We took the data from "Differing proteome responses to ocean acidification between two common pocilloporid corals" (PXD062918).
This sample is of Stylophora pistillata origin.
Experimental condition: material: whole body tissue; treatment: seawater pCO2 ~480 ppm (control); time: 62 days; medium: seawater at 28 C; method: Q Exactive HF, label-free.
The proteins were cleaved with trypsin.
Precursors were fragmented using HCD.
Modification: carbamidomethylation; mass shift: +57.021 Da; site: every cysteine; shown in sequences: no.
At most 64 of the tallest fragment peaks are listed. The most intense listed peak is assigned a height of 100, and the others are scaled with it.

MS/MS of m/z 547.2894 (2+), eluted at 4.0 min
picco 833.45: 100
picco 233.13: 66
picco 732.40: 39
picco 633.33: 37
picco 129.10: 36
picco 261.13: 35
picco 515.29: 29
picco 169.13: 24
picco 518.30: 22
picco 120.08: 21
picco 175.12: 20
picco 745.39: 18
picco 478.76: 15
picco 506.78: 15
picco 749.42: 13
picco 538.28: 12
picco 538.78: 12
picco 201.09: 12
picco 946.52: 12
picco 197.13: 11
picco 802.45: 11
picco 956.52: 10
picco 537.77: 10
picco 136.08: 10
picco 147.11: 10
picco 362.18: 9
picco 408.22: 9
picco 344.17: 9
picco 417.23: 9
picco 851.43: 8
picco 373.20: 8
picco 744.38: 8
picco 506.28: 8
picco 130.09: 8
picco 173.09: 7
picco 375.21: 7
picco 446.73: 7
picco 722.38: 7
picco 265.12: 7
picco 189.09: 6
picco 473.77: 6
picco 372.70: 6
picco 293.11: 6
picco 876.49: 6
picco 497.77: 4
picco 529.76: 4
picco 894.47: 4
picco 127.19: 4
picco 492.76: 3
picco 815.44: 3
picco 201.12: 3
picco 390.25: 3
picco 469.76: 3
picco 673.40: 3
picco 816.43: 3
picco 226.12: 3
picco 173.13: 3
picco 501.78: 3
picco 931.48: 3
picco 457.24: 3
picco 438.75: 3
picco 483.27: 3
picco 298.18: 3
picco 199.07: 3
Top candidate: M(+15.99)LTVDQSKR
Match confidence: 0.99
Mods: oxidation on M1
Formula: C44H80N14O16S
Calculated mass: 1092.5597 Da
Error: +4.1 ppm
Bonds covered: 7 of 8
Measured neutral mass: 1092.564 Da
Fragment assignments: {"173.13": "internal TV-CO", "175.12": "y_1", "197.13": "b_2-CH4SO", "201.12": "internal TV", "233.13": "a_2", "261.13": "b_2", "298.18": "b_3-CH4SO", "344.17": "b_3-H2O", "362.18": "b_3", "390.25": "y_3", "408.22": "y_7-H2O^2", "417.23": "y_7^2", "473.77": "y_8^2", "515.29": "precursor-CH4SO^2", "518.30": "y_4", "538.28": "precursor-H2O^2", "538.78": "precursor-NH3^2", "633.33": "y_5", "732.40": "y_6", "815.44": "y_7-H2O", "816.43": "y_7-NH3", "833.45": "y_7"}